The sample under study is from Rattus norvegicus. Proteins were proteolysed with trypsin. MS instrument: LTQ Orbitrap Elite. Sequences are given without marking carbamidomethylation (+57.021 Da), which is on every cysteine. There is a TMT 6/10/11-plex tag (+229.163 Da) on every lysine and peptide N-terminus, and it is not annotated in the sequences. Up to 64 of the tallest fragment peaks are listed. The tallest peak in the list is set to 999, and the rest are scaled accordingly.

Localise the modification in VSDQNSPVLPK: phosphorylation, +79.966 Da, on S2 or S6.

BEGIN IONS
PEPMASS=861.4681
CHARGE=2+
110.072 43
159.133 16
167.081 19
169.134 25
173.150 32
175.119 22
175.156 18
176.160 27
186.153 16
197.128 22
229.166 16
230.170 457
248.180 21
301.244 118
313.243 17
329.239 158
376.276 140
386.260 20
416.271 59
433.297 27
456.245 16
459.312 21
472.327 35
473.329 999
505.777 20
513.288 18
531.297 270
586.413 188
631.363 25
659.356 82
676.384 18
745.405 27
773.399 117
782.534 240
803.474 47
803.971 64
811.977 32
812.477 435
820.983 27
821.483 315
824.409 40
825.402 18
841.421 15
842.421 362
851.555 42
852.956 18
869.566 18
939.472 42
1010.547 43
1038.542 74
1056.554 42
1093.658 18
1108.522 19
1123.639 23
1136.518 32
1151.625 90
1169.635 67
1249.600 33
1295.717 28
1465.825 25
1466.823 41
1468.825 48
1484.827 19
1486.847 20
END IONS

With the modification on S6 there is a fit to b3 at 531.297, b4 at 659.356 and b5 at 773.399; with it on S2 there is not. Assigned site S6: VSDQNS(+79.97)PVLPK.

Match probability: 99%
Interpreted peaks: int(PV-CO) 169.134 | int(PV) 197.128 | intact tag 230.170 | a1 301.244 | b1 329.239 | y1 376.276 | b2 416.271 | y2 473.329 | b3-H2O 513.288 | b3 531.297 | y3 586.413 | a4 631.363 | b4 659.356 | a5 745.405 | b5 773.399 | y5 782.534 | p-H3PO4(2+) 812.477 | b6-H3PO4 842.421 | y6-H3PO4 851.555 | p-NH3(2+) 852.956 | b7-H3PO4 939.472 | b8-H3PO4 1038.542 | y8-H3PO4 1093.658 | a8 1108.522 | b8 1136.518 | b9-H3PO4 1151.625 | b9 1249.600 | y10-H3PO4 1295.717